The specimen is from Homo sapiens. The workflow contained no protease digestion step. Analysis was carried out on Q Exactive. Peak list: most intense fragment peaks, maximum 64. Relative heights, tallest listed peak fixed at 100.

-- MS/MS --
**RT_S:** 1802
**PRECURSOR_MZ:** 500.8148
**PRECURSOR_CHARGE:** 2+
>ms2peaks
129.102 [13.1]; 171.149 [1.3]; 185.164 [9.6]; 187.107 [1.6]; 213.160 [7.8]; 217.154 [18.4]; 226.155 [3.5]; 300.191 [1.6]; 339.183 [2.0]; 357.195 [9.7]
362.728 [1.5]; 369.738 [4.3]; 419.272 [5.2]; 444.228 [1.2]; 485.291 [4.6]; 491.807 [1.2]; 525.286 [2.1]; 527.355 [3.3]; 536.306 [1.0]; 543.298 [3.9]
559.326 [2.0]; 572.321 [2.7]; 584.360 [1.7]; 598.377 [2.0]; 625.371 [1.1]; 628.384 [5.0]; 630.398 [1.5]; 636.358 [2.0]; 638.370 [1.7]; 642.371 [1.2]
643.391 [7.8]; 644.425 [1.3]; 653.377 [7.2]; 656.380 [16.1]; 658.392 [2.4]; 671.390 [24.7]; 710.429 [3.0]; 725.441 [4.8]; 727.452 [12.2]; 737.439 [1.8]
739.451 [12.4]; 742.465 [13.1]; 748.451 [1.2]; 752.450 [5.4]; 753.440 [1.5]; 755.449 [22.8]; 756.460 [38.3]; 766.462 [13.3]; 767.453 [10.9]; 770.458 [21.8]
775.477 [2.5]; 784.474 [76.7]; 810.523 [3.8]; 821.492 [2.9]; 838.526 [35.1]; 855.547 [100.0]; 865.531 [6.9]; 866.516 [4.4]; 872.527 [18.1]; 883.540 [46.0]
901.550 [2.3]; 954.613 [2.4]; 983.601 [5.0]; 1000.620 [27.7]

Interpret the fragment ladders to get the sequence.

Precursor neutral mass is 999.615 Da (m/z 500.8148, charge state 2+).

y-ion series, C-terminus onward, starting at 19.018 (water plus a proton):
y2 217.154: +198.136 = possibly V + V
y ion 775.477: +558.323 = a stretch that the mass alone does not identify
y ion 872.527: +97.050 = P
How far from the last y ion to MH+? 128.10 = K

b fragments, read from the N-terminus, starting with one proton (1.007):
b2 226.155: +225.148 = a gap, perhaps K + P
b3 357.195: +131.040 = M
b4 485.291: +128.096 = K
b5 572.321: +87.030 = S
b6 671.390: +99.069 = V
b7 784.474: +113.084 = L/I
b8 883.540: +99.066 = V
Last b -> MH+ - H2O (whole peptide): 99.07 = V

Assigned peptide KPMKSVLVV, theoretical mass 999.615 Da. Note that the steps do not separate L from I.

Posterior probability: 0.99
Fragment matches:
217.154  y2
226.155  b2
300.191  internal SVL
339.183  b3-H2O
357.195  b3
444.228  internal PMKS
485.291  b4
491.807  precursor-H2O++
543.298  internal PMKSV
572.321  b5
643.391  a6
653.377  b6-H2O
656.380  internal PMKSVL
671.390  b6
766.462  b7-H2O
767.453  b7-NH3
775.477  y7
784.474  b7
855.547  a8
865.531  b8-H2O
866.516  b8-NH3
872.527  y8
883.540  b8
1000.620  precursor